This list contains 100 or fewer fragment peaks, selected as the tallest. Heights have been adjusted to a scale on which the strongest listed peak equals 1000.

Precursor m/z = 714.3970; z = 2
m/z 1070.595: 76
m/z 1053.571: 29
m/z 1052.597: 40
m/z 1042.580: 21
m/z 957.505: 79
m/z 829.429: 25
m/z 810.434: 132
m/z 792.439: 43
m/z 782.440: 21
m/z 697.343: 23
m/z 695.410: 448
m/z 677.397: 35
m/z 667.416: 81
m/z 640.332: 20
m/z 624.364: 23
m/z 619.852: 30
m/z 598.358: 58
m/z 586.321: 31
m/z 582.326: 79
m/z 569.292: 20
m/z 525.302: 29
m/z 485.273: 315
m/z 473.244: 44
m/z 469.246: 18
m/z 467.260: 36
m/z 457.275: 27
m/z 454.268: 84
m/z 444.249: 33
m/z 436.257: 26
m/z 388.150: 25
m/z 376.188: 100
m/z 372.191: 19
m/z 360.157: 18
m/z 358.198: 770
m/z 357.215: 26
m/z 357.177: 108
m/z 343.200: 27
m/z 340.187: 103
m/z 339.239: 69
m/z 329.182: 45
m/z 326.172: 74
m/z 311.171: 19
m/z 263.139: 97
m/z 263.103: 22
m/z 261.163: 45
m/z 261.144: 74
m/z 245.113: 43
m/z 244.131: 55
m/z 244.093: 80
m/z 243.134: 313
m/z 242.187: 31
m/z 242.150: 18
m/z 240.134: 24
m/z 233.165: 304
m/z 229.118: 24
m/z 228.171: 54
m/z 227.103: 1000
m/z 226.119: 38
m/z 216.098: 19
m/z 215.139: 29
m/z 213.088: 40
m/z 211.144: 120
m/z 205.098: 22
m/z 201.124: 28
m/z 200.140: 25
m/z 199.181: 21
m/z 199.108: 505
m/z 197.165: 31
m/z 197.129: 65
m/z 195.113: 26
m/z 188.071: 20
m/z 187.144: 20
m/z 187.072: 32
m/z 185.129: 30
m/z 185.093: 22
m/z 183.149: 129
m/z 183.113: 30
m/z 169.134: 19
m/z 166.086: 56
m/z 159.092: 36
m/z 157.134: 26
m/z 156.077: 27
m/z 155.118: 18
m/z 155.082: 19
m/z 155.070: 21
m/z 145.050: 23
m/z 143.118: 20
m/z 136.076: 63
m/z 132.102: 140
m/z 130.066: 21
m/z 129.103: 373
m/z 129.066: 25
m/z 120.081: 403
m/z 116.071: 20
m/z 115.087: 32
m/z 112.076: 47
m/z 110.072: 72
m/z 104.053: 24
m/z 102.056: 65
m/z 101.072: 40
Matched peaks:
y1+ +L 132.102
y2+ +E 261.144
y3+ +P 358.198
y10+ 1052.597
b2+ +IF 261.163
b3+ +D 376.188
b4+ +P 473.244
b5+ +L 586.321
b7+ +KD 829.429
b9+ +AG 957.505
b10+ +L 1070.595
y2-H2O+ 243.134
y3-H2O+ 340.187
b10-NH3+ 1053.571
b12-NH3++ 640.332
a2+ 233.165
internal AGL 242.150
internal DAG 244.093
internal DPL 326.172
internal PLK 339.239
internal DAGL 357.177
internal LKD 357.215
internal FDP 360.157
internal KDAG 372.191
internal DPLK 454.268
internal PLKDA 525.302
internal PLKDAG 582.326
imm(E) 102.056
imm(F) 120.081
Sequence: IFDPLKDAGLPEL [99%]
PTMs: none; Calculated monoisotopic mass: 1426.7708 Da; Precursor error: +6.1 ppm; Explained intensity: 39%; Cleavages seen: 9 of 12; Protein match: Small ribosomal subunit protein bS16 (rpsP, A0A0K2GGK0); Species: Nitrospira moscoviensis; Precursor neutral mass: 1426.779 Da; Cleavage: one end was not made by the enzyme

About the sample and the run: organism=Nitrospira moscoviensis. Sample conditions: strain: M-1; genome: NZ_CP011801.1; material: cells; medium: NOB mineral salts medium with nitrite; setting: membrane bioreactor, steady state; extract: membrane protein fraction (DDM solubilised). The proteins had been digested by chymotrypsin. Recorded on Q Exactive.